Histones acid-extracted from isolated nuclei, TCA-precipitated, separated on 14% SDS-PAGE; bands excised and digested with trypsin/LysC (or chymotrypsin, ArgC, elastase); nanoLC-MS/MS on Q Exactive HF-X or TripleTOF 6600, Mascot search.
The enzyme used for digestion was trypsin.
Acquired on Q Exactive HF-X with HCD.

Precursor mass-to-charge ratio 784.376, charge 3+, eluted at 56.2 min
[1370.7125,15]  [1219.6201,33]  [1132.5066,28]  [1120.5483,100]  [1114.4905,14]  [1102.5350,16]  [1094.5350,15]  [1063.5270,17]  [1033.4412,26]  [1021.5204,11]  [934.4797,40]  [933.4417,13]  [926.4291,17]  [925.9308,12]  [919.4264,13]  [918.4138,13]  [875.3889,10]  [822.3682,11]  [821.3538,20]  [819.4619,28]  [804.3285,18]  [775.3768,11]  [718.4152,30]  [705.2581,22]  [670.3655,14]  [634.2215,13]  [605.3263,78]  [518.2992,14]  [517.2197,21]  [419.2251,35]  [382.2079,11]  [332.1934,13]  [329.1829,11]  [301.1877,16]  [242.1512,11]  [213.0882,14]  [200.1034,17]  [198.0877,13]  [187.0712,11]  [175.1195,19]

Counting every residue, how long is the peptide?
Peptide length = 24 residues.

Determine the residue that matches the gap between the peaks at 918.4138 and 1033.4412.
The spacing comes out at 115.0274. That corresponds to aspartate (D), residue mass 115.0269.

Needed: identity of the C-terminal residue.
That is lysine (K).

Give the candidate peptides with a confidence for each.
  GTGLANRC[Trioxidation]PDVVGEDTISVSGGAK, 90%

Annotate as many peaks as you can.
187.0712 internal GE | 198.0877 b3-H2O | 213.0882 internal PD | 242.1512 internal GLA | 301.1877 a4 | 329.1829 b4 | 332.1934 y4 | 382.2079 b5-H2O | 419.2251 y5 | 517.2197 b10 2+ | 518.2992 y6 | 605.3263 y7 | 670.3655 b7 | 718.4152 y8 | 804.3285 b8-NH3 | 819.4619 y9 | 821.3538 b8 | 918.4138 b9 | 919.4264 y18 2+ | 934.4797 y10 | 1033.4412 b10 | 1063.5270 y11 | 1102.5350 y12-H2O | 1114.4905 b11-H2O | 1120.5483 y12 | 1132.5066 b11 | 1219.6201 y13

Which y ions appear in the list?
y4, y5, y6, y7, y8, y9, y10, y11, y12, y13 and y18.

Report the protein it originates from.
Manganese stabilising protein (PsbO, D8LG03), residues 93 to 116.

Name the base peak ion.
That peak, m/z 1120.5483, is y12: the last 12 residues (GEDTISVSGGAK), charge 1+.

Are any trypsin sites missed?
Missed cleavage count: 1; located after R7.